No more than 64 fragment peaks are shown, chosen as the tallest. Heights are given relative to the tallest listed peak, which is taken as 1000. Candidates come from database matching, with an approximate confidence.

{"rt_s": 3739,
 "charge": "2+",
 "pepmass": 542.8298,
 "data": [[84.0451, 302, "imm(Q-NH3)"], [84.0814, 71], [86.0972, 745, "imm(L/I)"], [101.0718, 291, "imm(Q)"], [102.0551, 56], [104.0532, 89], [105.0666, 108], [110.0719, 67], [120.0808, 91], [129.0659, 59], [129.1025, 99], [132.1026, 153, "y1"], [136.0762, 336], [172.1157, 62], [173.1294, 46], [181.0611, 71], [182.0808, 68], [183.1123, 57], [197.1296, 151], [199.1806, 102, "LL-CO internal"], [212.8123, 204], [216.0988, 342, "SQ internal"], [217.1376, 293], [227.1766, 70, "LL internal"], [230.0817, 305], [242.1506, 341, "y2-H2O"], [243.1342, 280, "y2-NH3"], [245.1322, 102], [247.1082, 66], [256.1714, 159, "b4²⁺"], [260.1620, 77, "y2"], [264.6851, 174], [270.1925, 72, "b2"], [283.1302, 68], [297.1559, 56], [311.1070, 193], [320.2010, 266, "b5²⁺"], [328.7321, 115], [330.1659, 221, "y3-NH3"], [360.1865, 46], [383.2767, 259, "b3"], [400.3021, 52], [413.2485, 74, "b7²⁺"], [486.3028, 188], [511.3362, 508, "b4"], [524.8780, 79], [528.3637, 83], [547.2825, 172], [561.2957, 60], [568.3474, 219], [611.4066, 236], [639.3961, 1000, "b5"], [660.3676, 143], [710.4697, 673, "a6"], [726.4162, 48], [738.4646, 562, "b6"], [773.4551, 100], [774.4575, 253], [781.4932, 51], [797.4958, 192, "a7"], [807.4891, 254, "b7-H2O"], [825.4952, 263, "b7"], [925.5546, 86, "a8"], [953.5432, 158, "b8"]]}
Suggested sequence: RLLQQVSQI
Match probability: 0.99
Modified residues: none
Chemical formula: C47H85N15O14
Calculated monoisotopic mass: 1083.6400 Da
Mass error: +4.6 ppm
Bond coverage: 7 of 8
From protein: Eukaryotic translation initiation factor 3 subunit A (EIF3A, Q14152)
Position in protein: 438-446
Species: Homo sapiens
Order not shown by the fragments: R1-L2

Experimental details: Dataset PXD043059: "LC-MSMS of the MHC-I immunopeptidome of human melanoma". The sample was taken from Homo sapiens. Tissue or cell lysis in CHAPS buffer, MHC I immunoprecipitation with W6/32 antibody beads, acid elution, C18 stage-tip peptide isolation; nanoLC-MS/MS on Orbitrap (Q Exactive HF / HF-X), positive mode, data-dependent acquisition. Experimental condition: extract: MHC class I immunoprecipitated peptides. These peptides were analyzed without prior protease digestion.